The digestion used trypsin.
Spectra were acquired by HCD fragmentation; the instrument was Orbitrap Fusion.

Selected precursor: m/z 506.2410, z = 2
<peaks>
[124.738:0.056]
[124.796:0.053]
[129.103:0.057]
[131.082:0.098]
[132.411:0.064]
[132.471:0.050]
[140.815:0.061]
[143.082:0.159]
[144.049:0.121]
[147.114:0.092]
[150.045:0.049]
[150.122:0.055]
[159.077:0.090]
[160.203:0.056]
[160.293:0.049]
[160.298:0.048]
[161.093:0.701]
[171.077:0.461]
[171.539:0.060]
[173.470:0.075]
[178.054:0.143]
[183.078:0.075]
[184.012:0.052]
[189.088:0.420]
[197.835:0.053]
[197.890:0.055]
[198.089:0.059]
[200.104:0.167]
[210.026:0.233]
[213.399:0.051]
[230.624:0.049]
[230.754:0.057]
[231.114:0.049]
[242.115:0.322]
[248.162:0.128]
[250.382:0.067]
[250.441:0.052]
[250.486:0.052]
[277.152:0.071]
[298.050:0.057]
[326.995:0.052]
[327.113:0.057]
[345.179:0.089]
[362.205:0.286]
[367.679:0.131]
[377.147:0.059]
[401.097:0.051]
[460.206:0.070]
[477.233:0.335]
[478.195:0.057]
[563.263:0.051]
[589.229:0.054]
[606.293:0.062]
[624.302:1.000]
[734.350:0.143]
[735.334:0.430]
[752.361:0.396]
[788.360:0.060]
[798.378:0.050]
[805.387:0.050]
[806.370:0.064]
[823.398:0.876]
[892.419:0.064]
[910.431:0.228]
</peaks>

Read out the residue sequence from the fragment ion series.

Since the precursor at m/z 506.2410 has charge 2+, its neutral mass is 1010.467 Da.

y ions read from the C-terminal end; the starting point is water plus a proton (19.018):
y1 147.114: +128.096 = K
y2 248.162: +101.048 = T
y3 362.205: +114.043 = N
y4 477.233: +115.028 = D
y5 624.302: +147.069 = F
y6 752.361: +128.059 = Q
y7 823.398: +71.037 = A
y8 910.431: +87.033 = S
What remains between the final y ion and the whole peptide (MH+)? 101.04 = T

matched_peptide = TSAQFDNTK; calculated_mass = 1010.467 Da.

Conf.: 0.99
Fragment matches: 129.10 (y(1)-H2O) | 131.08 (internal-SA-CO) | 147.11 (y(1)) | 159.08 (internal-SA) | 161.09 (a(2)) | 171.08 (b(2)-H2O) | 189.09 (b(2)) | 200.10 (internal-AQ) | 242.12 (b(3)-H2O) | 248.16 (y(2)) | 345.18 (y(3)-NH3) | 362.21 (y(3)) | 367.68 (y(6)-H2O^2) | 377.15 (internal-FDN) | 460.21 (y(4)-NH3) | 477.23 (y(4)) | 478.20 (internal-FDNT) | 606.29 (y(5)-H2O) | 624.30 (y(5)) | 734.35 (y(6)-H2O) | 735.33 (y(6)-NH3) | 752.36 (y(6)) | 805.39 (y(7)-H2O) | 806.37 (y(7)-NH3) | 823.40 (y(7)) | 892.42 (y(8)-H2O) | 910.43 (y(8))